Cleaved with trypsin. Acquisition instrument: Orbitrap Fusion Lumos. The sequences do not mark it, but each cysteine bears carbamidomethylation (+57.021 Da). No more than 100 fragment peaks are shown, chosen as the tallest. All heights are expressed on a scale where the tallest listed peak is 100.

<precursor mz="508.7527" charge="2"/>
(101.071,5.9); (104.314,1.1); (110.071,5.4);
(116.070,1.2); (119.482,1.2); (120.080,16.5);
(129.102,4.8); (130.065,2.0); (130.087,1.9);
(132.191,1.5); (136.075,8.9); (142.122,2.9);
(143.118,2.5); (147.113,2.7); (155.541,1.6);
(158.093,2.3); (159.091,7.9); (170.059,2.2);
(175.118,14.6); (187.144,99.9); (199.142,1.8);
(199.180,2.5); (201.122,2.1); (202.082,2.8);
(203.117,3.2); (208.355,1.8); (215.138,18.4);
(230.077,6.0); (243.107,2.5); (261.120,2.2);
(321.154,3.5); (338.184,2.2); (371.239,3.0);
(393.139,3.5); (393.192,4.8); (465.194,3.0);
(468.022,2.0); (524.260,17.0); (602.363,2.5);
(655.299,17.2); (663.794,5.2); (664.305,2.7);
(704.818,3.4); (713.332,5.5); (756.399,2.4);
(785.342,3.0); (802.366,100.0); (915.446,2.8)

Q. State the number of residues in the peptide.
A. 7 residues.

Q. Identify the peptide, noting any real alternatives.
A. TIFMWYR [0.99]

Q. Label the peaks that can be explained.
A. [(120.08, "imm(F)"), (136.08, "imm(Y)"), (158.09, "y1-NH3"), (159.09, "imm(W)"), (175.12, "y1"), (187.14, "a2"), (215.14, "b2"), (321.15, "y2-NH3"), (338.18, "y2"), (465.19, "internal-FMW"), (524.26, "y3"), (655.30, "y4"), (785.34, "y5-NH3"), (802.37, "y5"), (915.45, "y6")]

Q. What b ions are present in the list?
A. b2.

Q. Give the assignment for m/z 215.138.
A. The ion b2 accounts for m/z 215.138: the first 2 residues (TI), charge 1+.

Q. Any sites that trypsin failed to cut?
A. None were missed.